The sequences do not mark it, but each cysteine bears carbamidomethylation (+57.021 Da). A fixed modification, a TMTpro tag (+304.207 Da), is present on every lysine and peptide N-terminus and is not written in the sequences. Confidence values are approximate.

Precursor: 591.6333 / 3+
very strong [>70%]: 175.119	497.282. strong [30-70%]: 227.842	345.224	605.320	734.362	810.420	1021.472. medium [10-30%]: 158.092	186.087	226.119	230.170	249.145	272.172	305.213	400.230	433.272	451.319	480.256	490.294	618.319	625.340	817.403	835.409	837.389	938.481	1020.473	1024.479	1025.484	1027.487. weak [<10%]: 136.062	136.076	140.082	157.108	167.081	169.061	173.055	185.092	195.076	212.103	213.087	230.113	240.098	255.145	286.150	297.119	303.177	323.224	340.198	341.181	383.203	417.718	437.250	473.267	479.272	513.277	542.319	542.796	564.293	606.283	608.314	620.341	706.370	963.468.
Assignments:
y1 +R	175.12
y2 +Q	303.18
y3 +P	400.23
y4 +P	497.28
y4++	249.15
y5 +Q	625.34
y7 +GQ	810.42
y8 +Q	938.48
b1 +Q	433.27
b2 +G	490.29
b3 +D	605.32
b4 +E	734.36
b5 +T	835.41
b6 +Q	963.47
y1-H2O	157.11
y1-NH3	158.09
y2-NH3	286.15
y3-NH3	383.20
y4-H2O	479.27
y4-NH3	480.26
y5-NH3	608.31
b2-NH3	473.27
b5-H2O	817.40
a4	706.37
GD internal	173.06
QG internal	186.09
TQ-H2O internal	212.10
QP internal	226.12
TQ internal	230.11
tag ion	305.21
Assignment: QGDETQGQQPPQR
Confidence: 0.99
Not ruled out: none close
Modifications: only the fixed ones | Chemical formula: C66[13C]7H118N22[15N]2O27 | Calculated monoisotopic mass: 1771.8774 Da | Precursor mass error: +0.4 ppm | Matched intensity: 60% | Bond coverage: 11 of 12 | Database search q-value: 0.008 | Protein match: Y-box-binding protein 1 (YBX1, P67809) | Taxon: Homo sapiens

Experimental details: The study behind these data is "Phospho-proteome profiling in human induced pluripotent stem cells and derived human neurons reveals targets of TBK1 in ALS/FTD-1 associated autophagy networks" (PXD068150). Source species: Homo sapiens. The sample: method: TMTpro 18-plex, Orbitrap HCD MS2. Digestion: trypsin. Precursor fragmentation: HCD.